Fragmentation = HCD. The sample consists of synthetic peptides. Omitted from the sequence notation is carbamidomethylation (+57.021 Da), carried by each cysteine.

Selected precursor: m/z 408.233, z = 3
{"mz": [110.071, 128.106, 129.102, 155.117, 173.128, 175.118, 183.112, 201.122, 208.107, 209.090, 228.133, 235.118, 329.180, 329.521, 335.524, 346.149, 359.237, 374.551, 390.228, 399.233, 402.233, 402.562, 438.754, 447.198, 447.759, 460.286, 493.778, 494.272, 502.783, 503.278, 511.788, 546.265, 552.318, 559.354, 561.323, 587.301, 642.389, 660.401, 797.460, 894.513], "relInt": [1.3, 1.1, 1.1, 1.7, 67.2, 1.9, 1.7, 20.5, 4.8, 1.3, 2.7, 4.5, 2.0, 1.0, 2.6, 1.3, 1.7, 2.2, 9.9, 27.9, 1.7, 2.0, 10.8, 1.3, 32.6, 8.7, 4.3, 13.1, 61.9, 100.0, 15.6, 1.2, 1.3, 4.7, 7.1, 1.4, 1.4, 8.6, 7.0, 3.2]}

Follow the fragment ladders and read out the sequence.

Precursor at m/z 408.233 and 3+, hence neutral mass 1221.677 Da.

y fragments, read from the C-terminus, starting with one water and one proton (19.018):
y1 175.118: +156.100 = R
y3 359.237: +184.119 = tentatively A + L/I, order unknown
y4 460.286: +101.049 = T
y5 559.354: +99.068 = V
y6 660.401: +101.047 = T
y7 797.460: +137.059 = H
y8 894.513: +97.053 = P
Intact peptide (MH+) less the final y ion: 328.17 = a gap that this step does not resolve

b series, N-terminal end first, starting from the mass of a proton (1.007):
b2 201.122: +200.115 = tentatively L/I + S, or T + V, order unknown
b3 329.180: +128.058 = Q

Putting the steps together: [200.115]QPHTVT[184.119]R. This is not a full sequence.

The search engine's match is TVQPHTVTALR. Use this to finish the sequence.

200.115 Da is TV, whose residues add up to 200.116.
184.119 Da is AL, whose residues add up to 184.121.
Its calculated mass is 1221.683 Da, and the precursor gives 1221.677.

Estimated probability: 99%
Fragment matches:
m/z 110.071: immonium H
m/z 173.128: a2+
m/z 175.118: y1+
m/z 183.112: b2-H2O+
m/z 201.122: b2+
m/z 228.133: internal-VQ
m/z 235.118: internal-PH
m/z 329.180: b3+
m/z 359.237: y3+
m/z 374.551: y10+++
m/z 390.228: y7-H2O++
m/z 399.233: y7++
m/z 402.233: parent-H2O+++
m/z 402.562: parent-NH3+++
m/z 438.754: y8-H2O++
m/z 447.759: y8++
m/z 460.286: y4+
m/z 502.783: y9-H2O++
m/z 503.278: y9-NH3++
m/z 511.788: y9++
m/z 546.265: b5-NH3+
m/z 552.318: y10-H2O++
m/z 559.354: y5+
m/z 561.323: y10++
m/z 642.389: y6-H2O+
m/z 660.401: y6+
m/z 797.460: y7+
m/z 894.513: y8+